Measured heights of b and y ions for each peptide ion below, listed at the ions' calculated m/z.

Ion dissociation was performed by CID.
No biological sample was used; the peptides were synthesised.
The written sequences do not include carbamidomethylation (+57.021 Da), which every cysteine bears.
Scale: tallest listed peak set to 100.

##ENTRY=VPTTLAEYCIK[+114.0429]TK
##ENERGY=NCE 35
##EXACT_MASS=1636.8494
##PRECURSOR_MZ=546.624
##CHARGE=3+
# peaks
197.128:8 <b2>
245.653:3 <y3(2+)>
248.160:19 <y2>
298.176:3 <b3>
302.195:7 <y4(2+)>
382.210:27 <y5(2+)>
399.224:2 <b4>
463.742:41 <y6(2+)>
490.298:100 <y3>
512.308:12 <b5>
528.263:47 <y7(2+)>
563.782:7 <y8(2+)>
583.345:36 <b6>
603.382:86 <y4>
620.324:8 <y9(2+)>
670.848:14 <y10(2+)>
695.855:8 <b11(2+)>
712.388:81 <b7>
721.371:47 <y11(2+)>
746.379:5 <b12(2+)>
763.413:54 <y5>
769.898:63 <y12(2+)>
875.451:24 <b8>
926.476:10 <y6>
1035.482:15 <b9>
1055.519:2 <y7>
1148.566:7 <b10>

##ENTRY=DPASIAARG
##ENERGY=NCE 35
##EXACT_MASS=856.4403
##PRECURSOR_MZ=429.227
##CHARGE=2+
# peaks
213.087:19 <b2>
232.140:8 <y2>
244.153:3 <y5(2+)>
284.124:47 <b3>
303.178:34 <y3>
323.188:6 <y7(2+)>
371.156:44 <b4>
371.714:26 <y8(2+)>
374.215:100 <y4>
391.711:50 <b8(2+)>
484.240:12 <b5>
487.299:70 <y5>
555.277:30 <b6>
574.331:78 <y6>
626.314:6 <b7>
645.368:25 <y7>

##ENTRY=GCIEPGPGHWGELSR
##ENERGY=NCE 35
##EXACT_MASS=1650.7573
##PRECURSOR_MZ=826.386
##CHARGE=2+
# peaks
331.143:2 <b3>
375.235:3 <y3>
442.722:1 <y7(2+)>
460.186:3 <b4>
519.759:7 <y9(2+)>
548.270:5 <y10(2+)>
561.299:8 <y5>
596.797:100 <y11(2+)>
614.260:2 <b6>
661.318:4 <y12(2+)>
711.313:2 <b7>
717.860:4 <y13(2+)>
747.378:14 <y6>
768.334:2 <b8>
797.875:2 <y14(2+)>
884.437:4 <y7>
905.393:6 <b9>
941.459:2 <y8>
1038.512:10 <y9>
1091.473:6 <b10>
1095.533:6 <y10>
1192.586:61 <y11>
1277.537:3 <b12>
1321.628:5 <y12>
1390.621:2 <b13>
1477.653:2 <b14>

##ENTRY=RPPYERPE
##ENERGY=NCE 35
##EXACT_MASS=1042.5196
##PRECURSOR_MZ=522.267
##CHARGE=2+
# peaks
245.113:15 <y2>
254.161:14 <b2>
395.690:6 <y6(2+)>
400.214:44 <b6(2+)>
401.214:12 <y3>
444.217:28 <y7(2+)>
448.741:10 <b7(2+)>
514.277:100 <b4>
643.320:18 <b5>
693.320:2 <y5>
790.373:21 <y6>
799.421:3 <b6>
887.426:44 <y7>

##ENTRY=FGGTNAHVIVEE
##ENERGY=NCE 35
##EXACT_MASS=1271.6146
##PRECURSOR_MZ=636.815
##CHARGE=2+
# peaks
205.097:2 <b2>
262.119:2 <b3>
277.103:14 <y2>
343.156:2 <b7(2+)>
363.166:3 <b4>
376.171:15 <y3>
392.690:1 <b8(2+)>
398.714:2 <y7(2+)>
449.233:5 <b9(2+)>
455.735:2 <y8(2+)>
477.209:3 <b5>
489.255:12 <y4>
498.767:8 <b10(2+)>
506.259:11 <y9(2+)>
534.770:10 <y10(2+)>
548.246:19 <b6>
563.288:72 <b11(2+)>
588.324:5 <y5>
685.305:5 <b7>
725.383:5 <y6>
784.374:15 <b8>
796.420:5 <y7>
897.458:67 <b9>
910.463:7 <y8>
996.526:100 <b10>
1011.511:4 <y9>
1068.532:4 <y10>
1125.553:22 <y11>

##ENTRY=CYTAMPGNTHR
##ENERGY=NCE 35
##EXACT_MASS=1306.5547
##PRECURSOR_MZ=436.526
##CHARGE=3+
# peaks
175.119:4 <y1>
264.138:3 <y4(2+)>
312.178:4 <y2>
324.101:21 <b2>
341.175:100 <y6(2+)>
406.695:15 <y7(2+)>
413.226:4 <y3>
425.149:53 <b3>
492.738:62 <y9(2+)>
496.186:9 <b4>
527.268:6 <y4>
567.229:3 <b10(2+)>
574.269:10 <y10(2+)>
584.290:10 <y5>
627.227:12 <b5>
681.343:28 <y6>

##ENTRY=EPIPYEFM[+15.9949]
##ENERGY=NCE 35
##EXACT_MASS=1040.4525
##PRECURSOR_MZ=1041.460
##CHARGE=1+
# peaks
313.122:2 <y2>
442.164:2 <y3>
702.280:100 <y5>
729.345:3 <b6>
815.364:5 <y6>
876.414:7 <b7>

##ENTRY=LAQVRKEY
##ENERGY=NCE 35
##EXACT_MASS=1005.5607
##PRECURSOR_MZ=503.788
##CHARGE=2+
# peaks
182.081:21 <y1>
185.128:9 <b2>
311.124:3 <y2>
313.187:11 <b3>
347.698:2 <y5(2+)>
348.729:5 <b6(2+)>
412.255:52 <b4>
413.251:100 <b7(2+)>
439.219:11 <y3>
447.246:58 <y7(2+)>
568.357:9 <b5>
595.320:20 <y4>
694.388:23 <y5>
696.452:27 <b6>
822.447:27 <y6>
825.494:15 <b7>
893.484:5 <y7>

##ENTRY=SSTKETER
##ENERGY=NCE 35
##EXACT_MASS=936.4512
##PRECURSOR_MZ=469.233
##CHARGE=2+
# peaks
175.071:19 <b2>
304.162:5 <y2>
331.677:16 <y5(2+)>
382.177:87 <b7(2+)>
404.214:2 <b4>
405.209:37 <y3>
425.717:32 <y7(2+)>
533.257:12 <b5>
534.252:100 <y4>
634.304:3 <b6>
662.347:35 <y5>
763.394:32 <y6>